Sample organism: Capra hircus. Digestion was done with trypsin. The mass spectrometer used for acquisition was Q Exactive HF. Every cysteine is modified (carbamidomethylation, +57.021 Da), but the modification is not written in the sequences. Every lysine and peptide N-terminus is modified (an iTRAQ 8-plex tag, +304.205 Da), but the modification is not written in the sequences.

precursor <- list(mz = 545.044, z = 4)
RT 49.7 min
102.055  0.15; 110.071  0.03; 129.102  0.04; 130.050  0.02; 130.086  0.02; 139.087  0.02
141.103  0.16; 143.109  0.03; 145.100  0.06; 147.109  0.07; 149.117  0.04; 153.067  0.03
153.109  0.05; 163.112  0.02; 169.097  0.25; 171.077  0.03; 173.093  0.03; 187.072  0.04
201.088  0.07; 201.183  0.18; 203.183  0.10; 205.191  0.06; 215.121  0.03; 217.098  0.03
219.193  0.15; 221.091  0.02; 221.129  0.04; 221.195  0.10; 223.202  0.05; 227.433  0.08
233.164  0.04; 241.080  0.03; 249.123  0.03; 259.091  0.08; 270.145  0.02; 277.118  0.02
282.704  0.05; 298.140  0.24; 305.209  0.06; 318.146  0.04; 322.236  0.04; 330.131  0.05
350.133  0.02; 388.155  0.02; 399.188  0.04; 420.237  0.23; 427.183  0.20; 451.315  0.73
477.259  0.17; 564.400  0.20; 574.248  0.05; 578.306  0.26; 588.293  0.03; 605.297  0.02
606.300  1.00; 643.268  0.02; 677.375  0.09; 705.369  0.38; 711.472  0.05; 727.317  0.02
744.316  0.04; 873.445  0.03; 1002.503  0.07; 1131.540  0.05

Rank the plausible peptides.
- DGEVPAEEFSTFIK (near certain)

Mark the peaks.
102.06 = imm E; 141.10 = internal PA-CO; 169.10 = internal PA; 173.09 = internal AE-CO; 187.07 = internal GE; 201.09 = internal AE; 221.13 = internal TF-CO; 241.08 = internal EE-H2O; 249.12 = internal TF; 259.09 = internal EE; 277.12 = internal EF; 282.70 = y2^2; 298.14 = internal PAE; 305.21 = whole tag; 330.13 = internal AEE; 420.24 = b1; 427.18 = internal PAEE; 451.32 = y1; 477.26 = b2; 564.40 = y2; 574.25 = internal PAEEF; 578.31 = a3; 588.29 = b3-H2O; 606.30 = b3; 677.38 = a4; 705.37 = b4; 711.47 = y3; 1002.50 = b7; 1131.54 = b8

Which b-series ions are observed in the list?
b1, b2, b3, b4, b7 and b8.

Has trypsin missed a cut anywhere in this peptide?
It has none.

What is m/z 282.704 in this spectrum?
It is y2^2 at m/z 282.704: the last 2 residues (IK), charge 2+.

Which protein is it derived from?
peptidylprolyl isomerase (A0A8C2R145), residues 601 to 614 (not unique: other genes encoding it, 2).